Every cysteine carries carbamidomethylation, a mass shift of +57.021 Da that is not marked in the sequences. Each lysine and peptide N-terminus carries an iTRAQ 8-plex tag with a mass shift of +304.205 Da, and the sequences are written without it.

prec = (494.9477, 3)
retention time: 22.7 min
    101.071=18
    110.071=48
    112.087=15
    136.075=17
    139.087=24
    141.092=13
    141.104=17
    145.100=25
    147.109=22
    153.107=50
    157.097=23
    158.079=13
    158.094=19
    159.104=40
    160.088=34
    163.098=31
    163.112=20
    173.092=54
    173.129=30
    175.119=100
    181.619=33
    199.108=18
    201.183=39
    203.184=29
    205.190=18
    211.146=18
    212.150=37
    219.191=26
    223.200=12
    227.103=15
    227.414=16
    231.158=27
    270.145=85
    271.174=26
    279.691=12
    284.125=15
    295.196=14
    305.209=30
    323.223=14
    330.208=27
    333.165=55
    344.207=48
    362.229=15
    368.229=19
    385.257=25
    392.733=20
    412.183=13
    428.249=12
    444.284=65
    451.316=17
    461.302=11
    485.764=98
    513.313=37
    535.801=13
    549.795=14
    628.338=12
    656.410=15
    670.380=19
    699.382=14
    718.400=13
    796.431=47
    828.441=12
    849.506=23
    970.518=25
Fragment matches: 101.071 imm Q; 112.087 imm R-NH3; 158.094 y1-NH3+; 175.119 y1+; 231.158 b1++; 271.174 y2-NH3+; 279.691 b2++; 284.125 internal PAD; 305.209 whole tag; 344.207 b3++; 368.229 y3-NH3+; 385.257 y3+; 392.733 b4++; 412.183 internal PADQ; 428.249 b5++; 485.764 b6++; 513.313 y4+; 549.795 b7++; 628.338 y5+; 670.380 b3-NH3+; 699.382 y6+; 796.431 y7+; 970.518 b6+
Leading candidate: RPEPADQPLR [0.99]
Calculated mass: 1481.8257 Da | Share of listed intensity explained: 38% | Protein match: Shroom family member 2 (SHROOM2, A0A452FCV2) | Protein positions: 359-368 | Species: Capra hircus | Measured neutral mass: 1481.821 Da | Order taken from the database: P8-L9

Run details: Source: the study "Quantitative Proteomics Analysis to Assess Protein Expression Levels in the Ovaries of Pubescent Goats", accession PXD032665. Species sampled: Capra hircus. Sample conditions: strain: Anhui white goat; material: ovary; itraq mix: prepubertal and pubertal ovaries. The proteins were cleaved with trypsin. Spectrometer: Q Exactive HF.